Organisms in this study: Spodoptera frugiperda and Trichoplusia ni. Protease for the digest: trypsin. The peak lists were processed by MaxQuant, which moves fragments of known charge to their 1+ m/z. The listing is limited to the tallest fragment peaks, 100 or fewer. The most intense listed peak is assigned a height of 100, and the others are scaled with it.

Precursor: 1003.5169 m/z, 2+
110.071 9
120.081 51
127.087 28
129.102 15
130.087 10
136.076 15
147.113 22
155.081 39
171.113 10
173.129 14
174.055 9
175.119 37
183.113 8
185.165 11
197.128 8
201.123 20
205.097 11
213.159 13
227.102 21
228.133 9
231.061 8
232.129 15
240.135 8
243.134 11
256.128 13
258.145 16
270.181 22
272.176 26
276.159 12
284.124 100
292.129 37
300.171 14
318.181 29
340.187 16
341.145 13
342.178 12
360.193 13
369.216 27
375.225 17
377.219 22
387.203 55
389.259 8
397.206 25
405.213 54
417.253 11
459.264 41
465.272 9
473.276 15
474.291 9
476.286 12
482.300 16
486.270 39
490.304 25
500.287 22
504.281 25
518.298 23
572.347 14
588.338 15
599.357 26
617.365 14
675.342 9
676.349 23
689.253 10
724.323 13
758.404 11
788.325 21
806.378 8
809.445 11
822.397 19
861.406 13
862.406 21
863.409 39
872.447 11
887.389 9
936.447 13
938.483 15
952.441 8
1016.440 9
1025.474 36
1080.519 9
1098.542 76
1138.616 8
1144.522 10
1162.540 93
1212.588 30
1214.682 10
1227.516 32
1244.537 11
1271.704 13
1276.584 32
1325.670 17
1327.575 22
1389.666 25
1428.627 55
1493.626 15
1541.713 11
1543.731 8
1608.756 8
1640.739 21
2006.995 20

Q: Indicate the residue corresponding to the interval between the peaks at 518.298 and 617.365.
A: That is a gap of 99.067, so it matches valine (V) (residue mass 99.068).

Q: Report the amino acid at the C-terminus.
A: Lysine (K)

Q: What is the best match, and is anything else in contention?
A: LSFGLVLNPENSM[+15.9949]NVVEK
Assignment confidence: 0.99
Other candidates: nothing close

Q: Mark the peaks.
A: immonium F = 120.081, y1-H2O+ = 129.102, y1-NH3+ = 130.087, y1+ = 147.113, a2+ = 173.129, b2-H2O+ = 183.113, b2+ = 201.123, y2-H2O+ = 258.145, internal GLV = 270.181, y2+ = 276.159, internal SFG = 292.129, internal FGL = 318.181, internal NPE = 341.145, y3+ = 375.225, a4+ = 377.219, b4-H2O+ = 387.203, b4+ = 405.213, internal FGLV = 417.253, y4+ = 474.291, a5+ = 490.304, b5-H2O+ = 500.287, b5+ = 518.298, y5+ = 588.338, b6-H2O+ = 599.357, b6+ = 617.365, internal PENSM[+15.9949]N = 689.253, y7-CH4SO+ = 758.404, y7+ = 822.397, y8-CH4SO+ = 872.447, y8+ = 936.447, y10-CH4SO+ = 1098.542, y10-H2O+ = 1144.522, y10+ = 1162.540, y11-CH4SO+ = 1212.588, y11+ = 1276.584, y12-CH4SO+ = 1325.670, y12+ = 1389.666

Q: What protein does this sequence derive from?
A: Nucleolar protein 6 (LOC118273966, A0A9R0EEG6, Spodoptera frugiperda), residues 534 to 551.

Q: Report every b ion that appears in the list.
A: b2, b4, b5 and b6.